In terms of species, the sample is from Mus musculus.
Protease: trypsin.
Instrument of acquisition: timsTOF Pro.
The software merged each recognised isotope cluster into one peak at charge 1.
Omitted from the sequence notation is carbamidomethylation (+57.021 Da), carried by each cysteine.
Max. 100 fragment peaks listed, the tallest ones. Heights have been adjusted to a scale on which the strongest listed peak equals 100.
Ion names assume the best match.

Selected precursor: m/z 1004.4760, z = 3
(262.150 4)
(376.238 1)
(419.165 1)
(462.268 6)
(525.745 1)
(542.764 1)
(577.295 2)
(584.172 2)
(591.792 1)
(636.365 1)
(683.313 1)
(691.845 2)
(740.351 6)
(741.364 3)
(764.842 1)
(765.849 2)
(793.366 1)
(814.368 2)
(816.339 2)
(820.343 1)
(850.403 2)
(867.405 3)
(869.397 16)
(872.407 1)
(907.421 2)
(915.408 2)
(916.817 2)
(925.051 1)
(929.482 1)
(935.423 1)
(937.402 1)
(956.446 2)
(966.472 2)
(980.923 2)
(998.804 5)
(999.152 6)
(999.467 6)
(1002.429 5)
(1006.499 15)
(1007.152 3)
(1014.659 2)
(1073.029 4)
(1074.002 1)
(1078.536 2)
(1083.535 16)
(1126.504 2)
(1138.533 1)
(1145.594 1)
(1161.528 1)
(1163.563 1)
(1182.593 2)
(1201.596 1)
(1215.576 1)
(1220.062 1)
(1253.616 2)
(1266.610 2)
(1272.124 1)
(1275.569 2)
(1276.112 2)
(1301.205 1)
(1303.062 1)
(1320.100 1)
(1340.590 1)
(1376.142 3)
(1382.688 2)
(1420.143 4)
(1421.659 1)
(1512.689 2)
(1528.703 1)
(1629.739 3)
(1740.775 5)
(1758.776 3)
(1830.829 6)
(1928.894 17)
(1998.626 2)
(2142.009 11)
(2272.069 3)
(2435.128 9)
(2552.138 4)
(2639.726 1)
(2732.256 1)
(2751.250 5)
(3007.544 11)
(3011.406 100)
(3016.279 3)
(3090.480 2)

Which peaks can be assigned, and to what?
262.15 y2 +SR; 462.27 y4 +SI; 577.30 y5 +D; 740.35 y6 +Y; 869.40 y7 +E; 1083.54 y8 +K(hib); 1182.59 y9 +V; 591.79 y9++; 1253.62 y10 +A; 1382.69 y11 +E; 691.85 y11++; 867.41 y14++ +SYT; 1163.56 b10; 683.31 b12++ +DS; 1528.70 b13 +Y; 764.84 b13++; 1629.74 b14 +T; 1758.78 b15 +E; 915.41 b16++ +A; 1928.89 b17 +V; 2272.07 b19 +K(hib)E; 2435.13 b20 +Y; 1275.57 b21++ +D; 1830.83 y15-H2O; 1320.10 y22-NH3++; 1740.78 b15-H2O; 956.45 b17-NH3++; 2732.26 b23-H2O; 998.80 precursor-NH3+++; 3011.41 precursor

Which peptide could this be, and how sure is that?
LLEAHEEQNVDSYTEAVK(hib)EYDSISR (90%)

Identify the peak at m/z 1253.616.
The ion y10 gives the peak at m/z 1253.616; it corresponds to the last 10 residues (AVKEYDSISR), charge 1+.

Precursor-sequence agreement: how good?
The computed m/z is 1004.4754; the error is therefore +0.6 ppm.